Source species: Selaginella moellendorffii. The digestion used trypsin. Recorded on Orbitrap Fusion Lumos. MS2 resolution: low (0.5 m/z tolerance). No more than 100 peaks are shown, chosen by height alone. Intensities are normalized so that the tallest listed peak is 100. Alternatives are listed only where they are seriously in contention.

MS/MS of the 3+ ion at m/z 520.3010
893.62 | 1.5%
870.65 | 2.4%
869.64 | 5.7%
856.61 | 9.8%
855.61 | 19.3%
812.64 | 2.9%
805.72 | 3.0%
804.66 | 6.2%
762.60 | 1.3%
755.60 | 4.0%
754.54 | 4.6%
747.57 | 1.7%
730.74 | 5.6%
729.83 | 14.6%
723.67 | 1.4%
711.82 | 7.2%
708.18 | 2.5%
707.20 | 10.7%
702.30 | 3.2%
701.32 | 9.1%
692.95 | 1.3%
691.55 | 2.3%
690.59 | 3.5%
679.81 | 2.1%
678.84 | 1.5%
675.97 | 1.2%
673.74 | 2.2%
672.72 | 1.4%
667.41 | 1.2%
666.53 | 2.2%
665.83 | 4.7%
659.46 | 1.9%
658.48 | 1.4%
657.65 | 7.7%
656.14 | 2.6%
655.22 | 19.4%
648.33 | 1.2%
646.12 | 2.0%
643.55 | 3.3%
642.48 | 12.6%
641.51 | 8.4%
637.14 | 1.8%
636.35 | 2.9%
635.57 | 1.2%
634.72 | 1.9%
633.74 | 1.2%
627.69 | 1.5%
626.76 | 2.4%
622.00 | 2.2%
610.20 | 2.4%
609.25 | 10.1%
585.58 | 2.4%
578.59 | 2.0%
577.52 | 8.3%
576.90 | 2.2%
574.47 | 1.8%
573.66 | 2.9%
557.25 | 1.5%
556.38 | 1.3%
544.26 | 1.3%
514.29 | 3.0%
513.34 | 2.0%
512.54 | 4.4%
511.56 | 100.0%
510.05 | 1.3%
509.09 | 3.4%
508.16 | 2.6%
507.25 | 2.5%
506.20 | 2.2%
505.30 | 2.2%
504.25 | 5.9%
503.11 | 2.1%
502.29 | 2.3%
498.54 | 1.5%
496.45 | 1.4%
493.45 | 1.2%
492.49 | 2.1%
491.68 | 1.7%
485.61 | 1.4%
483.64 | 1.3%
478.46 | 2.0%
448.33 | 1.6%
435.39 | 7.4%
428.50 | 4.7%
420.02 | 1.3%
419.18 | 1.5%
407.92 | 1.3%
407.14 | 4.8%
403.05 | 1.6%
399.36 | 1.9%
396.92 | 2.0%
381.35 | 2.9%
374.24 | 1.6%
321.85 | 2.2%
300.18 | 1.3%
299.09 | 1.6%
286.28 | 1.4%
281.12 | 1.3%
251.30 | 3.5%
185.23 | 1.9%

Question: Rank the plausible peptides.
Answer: HLGVIGLGGLGHMAVK, high, 99%

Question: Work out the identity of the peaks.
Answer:
y5 585.58
y6 642.48
y8 812.64
y9 869.64
y9++ 435.39
y14++ 655.22
b2 251.30
b6 577.52
b7 690.59
b9 804.66
b13++ 622.00
b14++ 657.65
b15++ 707.20
y11-H2O++ 511.56
b6 M+1 578.59
y6 M+1 643.55
b9 M+1 805.72
y9 M+1 870.65